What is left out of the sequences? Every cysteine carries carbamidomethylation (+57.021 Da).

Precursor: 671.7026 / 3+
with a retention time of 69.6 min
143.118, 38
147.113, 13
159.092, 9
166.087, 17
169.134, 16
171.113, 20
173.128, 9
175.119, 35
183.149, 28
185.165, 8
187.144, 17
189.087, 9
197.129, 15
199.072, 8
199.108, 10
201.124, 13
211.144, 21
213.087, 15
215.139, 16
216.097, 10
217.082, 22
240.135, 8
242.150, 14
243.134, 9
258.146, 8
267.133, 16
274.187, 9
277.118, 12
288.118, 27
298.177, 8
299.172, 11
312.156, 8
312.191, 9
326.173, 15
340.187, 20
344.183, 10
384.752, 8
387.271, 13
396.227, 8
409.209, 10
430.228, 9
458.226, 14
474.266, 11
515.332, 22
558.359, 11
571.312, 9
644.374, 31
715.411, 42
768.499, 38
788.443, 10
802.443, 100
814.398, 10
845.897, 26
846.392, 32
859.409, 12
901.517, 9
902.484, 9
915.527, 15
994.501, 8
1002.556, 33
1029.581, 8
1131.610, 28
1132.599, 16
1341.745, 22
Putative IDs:
1. GISEAITPLESLSAEQLVR - 0.99
Modified residues: none
Precursor mass error: +3.5 ppm
Explained intensity: 64%
Observed mass: 2012.086 Da
Fragment matches: {"143.118": "a2", "171.113": "b2", "173.128": "int(IS-CO)", "175.119": "y1", "183.149": "int(PL-CO)", "187.144": "int(IT-CO)", "189.087": "int(SE-CO)", "197.129": "int(IT-H2O)", "199.072": "int(SE-H2O)", "199.108": "int(TP)", "201.124": "int(IS)", "211.144": "int(PL)", "215.139": "int(IT)", "217.082": "int(SE)", "240.135": "b3-H2O", "242.150": "int(QL)", "243.134": "int(LE)", "258.146": "b3", "274.187": "y2", "288.118": "int(SEA)", "312.191": "int(ITP)", "340.187": "int(PLE)", "387.271": "y3", "430.228": "a5", "458.226": "b5", "515.332": "y4", "571.312": "b6", "644.374": "y5", "715.411": "y6", "802.443": "y7", "915.527": "y8", "1002.556": "y9", "1131.610": "y10", "1341.745": "y12"}

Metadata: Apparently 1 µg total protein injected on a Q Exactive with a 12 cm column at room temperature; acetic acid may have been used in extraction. Cleavage enzyme: trypsin. Peptide fragmentation: HCD.